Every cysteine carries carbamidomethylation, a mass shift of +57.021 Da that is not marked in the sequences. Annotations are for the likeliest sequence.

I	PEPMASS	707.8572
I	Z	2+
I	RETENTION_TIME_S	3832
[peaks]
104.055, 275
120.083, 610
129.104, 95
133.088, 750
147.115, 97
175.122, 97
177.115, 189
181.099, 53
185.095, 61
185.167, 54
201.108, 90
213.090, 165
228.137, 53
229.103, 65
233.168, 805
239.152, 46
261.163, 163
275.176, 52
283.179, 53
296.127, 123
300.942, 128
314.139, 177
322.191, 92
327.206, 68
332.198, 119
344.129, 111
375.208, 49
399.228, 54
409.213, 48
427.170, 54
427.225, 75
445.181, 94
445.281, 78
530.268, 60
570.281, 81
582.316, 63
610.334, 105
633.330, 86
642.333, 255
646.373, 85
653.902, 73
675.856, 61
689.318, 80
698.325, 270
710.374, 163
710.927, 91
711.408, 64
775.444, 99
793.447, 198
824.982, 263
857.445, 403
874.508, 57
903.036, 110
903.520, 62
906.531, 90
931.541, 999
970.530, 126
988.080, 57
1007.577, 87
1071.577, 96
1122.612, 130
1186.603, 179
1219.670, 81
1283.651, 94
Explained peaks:
imm F 120.08
y6 857.45
imm M 104.06
y10 2+ 642.33
y6-CH4SO 793.45
y9 1186.60
internal PDT 314.14
y5 710.37
y9-CH4SO 1122.61
y7 970.53
internal PDT-H2O 296.13
b3 344.13
y10-CH4SO 2+ 610.33
y1 175.12
y8 1071.58
b4 445.18
y10 1283.65
y2 322.19
a2 201.11
y7-CH4SO 906.53
y8-CH4SO 1007.58
y10-H2O 2+ 633.33
y5-CH4SO 646.37
internal PDTL 427.23
b2 229.10
y4 582.32
parent-CH4SO 2+ 675.86
b4-H2O 427.17
Suggested sequence: MPDTLFQM(ox)LFR
Confidence in the match: 0.99
Modifications: oxidation on M8
Mass error: +15.1 ppm
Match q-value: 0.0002
Measured neutral mass: 1413.700 Da
Order taken from the database: M8-L9
Further peaks fit a co-eluting peptide: FIGGVVENPDRPLVAILGGAK [z=3] - y1 147.12, b2 261.16, y3 275.18, y4 332.20, b4 375.21, y5 445.28

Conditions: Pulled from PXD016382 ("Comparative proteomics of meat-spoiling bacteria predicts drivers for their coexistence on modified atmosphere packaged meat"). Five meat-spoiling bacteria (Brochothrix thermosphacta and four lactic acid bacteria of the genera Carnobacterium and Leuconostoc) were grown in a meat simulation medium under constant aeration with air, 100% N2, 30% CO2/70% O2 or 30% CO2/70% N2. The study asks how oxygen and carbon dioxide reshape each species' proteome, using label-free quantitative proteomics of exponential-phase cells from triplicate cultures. Sample conditions: material: bacterial cells; medium: meat simulation medium; time: exponential growth phase. Digestion enzyme: trypsin. Acquired on Q Exactive HF-X with HCD.